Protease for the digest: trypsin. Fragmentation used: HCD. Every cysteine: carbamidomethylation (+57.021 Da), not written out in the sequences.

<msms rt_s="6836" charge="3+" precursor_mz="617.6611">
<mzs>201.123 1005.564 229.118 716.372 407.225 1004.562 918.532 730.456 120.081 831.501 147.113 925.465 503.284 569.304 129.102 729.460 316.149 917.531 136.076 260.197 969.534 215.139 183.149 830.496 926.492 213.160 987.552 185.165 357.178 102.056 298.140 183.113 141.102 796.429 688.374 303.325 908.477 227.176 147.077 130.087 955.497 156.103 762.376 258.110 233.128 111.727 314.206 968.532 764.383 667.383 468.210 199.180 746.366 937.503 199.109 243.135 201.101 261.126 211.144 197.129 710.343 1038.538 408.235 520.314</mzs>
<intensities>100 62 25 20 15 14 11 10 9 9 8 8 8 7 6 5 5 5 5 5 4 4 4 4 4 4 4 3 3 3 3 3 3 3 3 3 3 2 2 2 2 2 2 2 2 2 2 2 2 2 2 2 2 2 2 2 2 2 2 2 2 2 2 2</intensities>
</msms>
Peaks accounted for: y1 +K (147.113) | y3 +PY (407.225) | y4 +L (520.314) | y5 +F (667.383) | y6 +E (796.429) | y7 +E (925.465) | y8 +I (1038.538) | b5 (569.304) | b6 +F (716.372) | y1-H2O (129.102) | y1-NH3 (130.087) | y2-NH3(2+) (147.077) | y4-NH3 (503.284) | y12-NH3(2+) (746.366) | a6 (688.374) | imm. E (102.056) | imm. F (120.081) | imm. Y (136.076)
Suggested sequence: SVRPEFPIEEFLPYK (0.99)
Chemical formula: C89H131N19O24
Precursor mass error: +0.0 ppm
Bond coverage: 9 of 14
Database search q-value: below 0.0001
Neutral mass: 1849.961 Da